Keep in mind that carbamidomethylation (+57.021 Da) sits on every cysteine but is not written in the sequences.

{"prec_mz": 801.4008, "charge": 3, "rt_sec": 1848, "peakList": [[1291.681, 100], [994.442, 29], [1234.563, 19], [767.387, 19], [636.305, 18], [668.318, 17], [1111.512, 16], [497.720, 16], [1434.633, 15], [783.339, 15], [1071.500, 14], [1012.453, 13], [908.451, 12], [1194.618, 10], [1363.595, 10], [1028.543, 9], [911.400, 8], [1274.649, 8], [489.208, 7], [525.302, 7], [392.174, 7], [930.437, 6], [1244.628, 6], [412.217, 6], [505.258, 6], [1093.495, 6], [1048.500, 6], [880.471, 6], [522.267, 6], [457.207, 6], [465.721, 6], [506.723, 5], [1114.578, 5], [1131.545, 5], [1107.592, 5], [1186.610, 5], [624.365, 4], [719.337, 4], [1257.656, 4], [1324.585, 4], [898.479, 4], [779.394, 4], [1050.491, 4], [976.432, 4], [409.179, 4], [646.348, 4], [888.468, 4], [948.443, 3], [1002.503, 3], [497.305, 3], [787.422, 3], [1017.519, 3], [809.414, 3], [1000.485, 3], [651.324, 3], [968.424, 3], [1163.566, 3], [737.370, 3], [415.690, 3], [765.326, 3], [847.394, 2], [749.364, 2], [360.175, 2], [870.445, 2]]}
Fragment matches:
- 1291.681: y11
- 994.442: b9-H2O
- 767.387: y6
- 636.305: b6
- 668.318: y5
- 1111.512: b10
- 497.720: b9-H2O++
- 783.339: b7
- 1012.453: b9
- 1194.618: y10
- 911.400: b8
- 1274.649: y11-NH3
- 525.302: internal PSLNI
- 392.174: b7++
- 412.217: internal PSLN
- 505.258: y4
- 1093.495: b10-H2O
- 880.471: y7
- 522.267: b5
- 506.723: b9++
- 1107.592: y9
- 624.365: internal PSLNIV
- 719.337: b7-CH4SO
- 409.179: b4
- 646.348: y11++
- 948.443: b9-CH4SO
- 765.326: b7-H2O
- 847.394: b8-CH4SO
Match: HAAELNM(ox)QTVPSLNIVYTEQK, 0.99
Modified residues: oxidation on M7; Formula: C104H168N28O35S; Theoretical neutral mass: 2401.1948 Da; Mass error: -5.9 ppm; From protein: sulfate adenylyltransferase (PPAR00522_LOCUS951, A0A7S0UMV0); Residues: 364-384; Observed mass: 2401.181 Da; Residues the ladder does not order: H1-E4, L13-N14, T18-K21

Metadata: The sample under study is from Polytomella sp. SAG 198.80. Sample details: strain: SAG 198.80; material: cells; medium: HAP medium with acetate (1 gC/L); time: exponential growth phase. Protein digestion was performed with trypsin. Data acquired on Q Exactive HF.